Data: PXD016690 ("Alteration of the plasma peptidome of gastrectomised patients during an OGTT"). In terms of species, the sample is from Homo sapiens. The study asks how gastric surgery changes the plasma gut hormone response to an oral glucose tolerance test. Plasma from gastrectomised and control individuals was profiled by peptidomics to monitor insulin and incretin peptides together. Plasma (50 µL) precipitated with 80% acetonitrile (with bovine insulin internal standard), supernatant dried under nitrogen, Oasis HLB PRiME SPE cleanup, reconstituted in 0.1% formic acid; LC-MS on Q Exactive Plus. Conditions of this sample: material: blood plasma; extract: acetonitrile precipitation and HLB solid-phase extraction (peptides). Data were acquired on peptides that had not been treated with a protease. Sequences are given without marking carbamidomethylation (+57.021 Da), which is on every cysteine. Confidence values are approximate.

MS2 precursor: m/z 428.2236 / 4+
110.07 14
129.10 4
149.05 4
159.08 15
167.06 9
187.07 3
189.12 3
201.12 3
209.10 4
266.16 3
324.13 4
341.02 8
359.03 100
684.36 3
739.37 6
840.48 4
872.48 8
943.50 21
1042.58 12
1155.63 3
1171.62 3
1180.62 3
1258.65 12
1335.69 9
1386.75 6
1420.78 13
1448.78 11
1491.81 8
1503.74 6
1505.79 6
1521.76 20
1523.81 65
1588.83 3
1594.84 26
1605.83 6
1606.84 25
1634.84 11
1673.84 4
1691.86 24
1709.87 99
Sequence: DAHKSEVAHRFKDLG
Posterior probability: 99%
Elemental formula: C74H116N24O23
Cleavages seen: 10 of 14
Protein: Albumin (ALB, P02768)
Location: 25-39
Taxon: Homo sapiens
Stretches of unproven order: H9-D13
Fragment ions: imm(H) (110.07) | a2 (159.08) | b2 (187.07) | y2 (189.12) | b3 (324.13) | y7 (872.48) | y8 (943.50) | y9 (1042.58) | y10 (1171.62) | y11 (1258.65) | y12 (1386.75) | b13-H2O (1503.74) | y13-H2O (1505.79) | b13 (1521.76) | y13 (1523.81) | y14 (1594.84) | a14 (1606.84) | b14 (1634.84) | prec (1709.87)